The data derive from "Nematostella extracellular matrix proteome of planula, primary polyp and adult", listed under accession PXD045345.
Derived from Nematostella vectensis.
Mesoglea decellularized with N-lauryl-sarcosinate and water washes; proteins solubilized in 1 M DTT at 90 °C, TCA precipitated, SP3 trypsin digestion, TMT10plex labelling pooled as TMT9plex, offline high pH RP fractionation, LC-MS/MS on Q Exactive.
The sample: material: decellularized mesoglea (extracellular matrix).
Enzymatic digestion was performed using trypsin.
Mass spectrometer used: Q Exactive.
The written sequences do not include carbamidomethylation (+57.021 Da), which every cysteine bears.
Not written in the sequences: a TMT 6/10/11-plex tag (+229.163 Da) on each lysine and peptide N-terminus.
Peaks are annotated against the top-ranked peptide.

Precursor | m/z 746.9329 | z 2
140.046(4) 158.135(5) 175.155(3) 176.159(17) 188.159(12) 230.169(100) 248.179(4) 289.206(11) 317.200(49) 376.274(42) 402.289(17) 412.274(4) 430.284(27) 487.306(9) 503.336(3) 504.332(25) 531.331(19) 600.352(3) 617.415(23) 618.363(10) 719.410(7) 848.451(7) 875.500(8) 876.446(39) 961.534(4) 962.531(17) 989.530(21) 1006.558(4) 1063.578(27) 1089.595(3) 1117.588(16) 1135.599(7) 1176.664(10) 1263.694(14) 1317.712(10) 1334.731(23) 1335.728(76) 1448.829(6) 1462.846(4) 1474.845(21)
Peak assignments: y1 +K 376.274, y2 +Q 504.332, y3 +L 617.415, y5 +EE 875.500, y6 +S 962.531, y7 +T 1063.578, y8 +I 1176.664, b1 +S 317.200, b2 +I 430.284, b3 +T 531.331, b4 +S 618.363, b6 +EE 876.446, b7 +L 989.530, b8 +Q 1117.588, y2-17 487.306, b2-18 412.274, b4-18 600.352, a1 289.206, a2 402.289, a3 503.336, a6 848.451, a7 961.534, a8 1089.595, tag ion 230.169
Interpretation: SITSEELQK
Confidence in the match: 0.99
Alternative assignments: none
Mods: only the fixed ones | Calculated mass: 1491.8550 Da | Precursor error: -2.5 ppm | Backbone bonds with an ion: 7 of 8 | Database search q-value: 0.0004 | Protein match: Eukaryotic translation initiation factor 3 subunit A (v1g190699, A7SK48) | Position in protein: 317-325 | Order taken from the database: none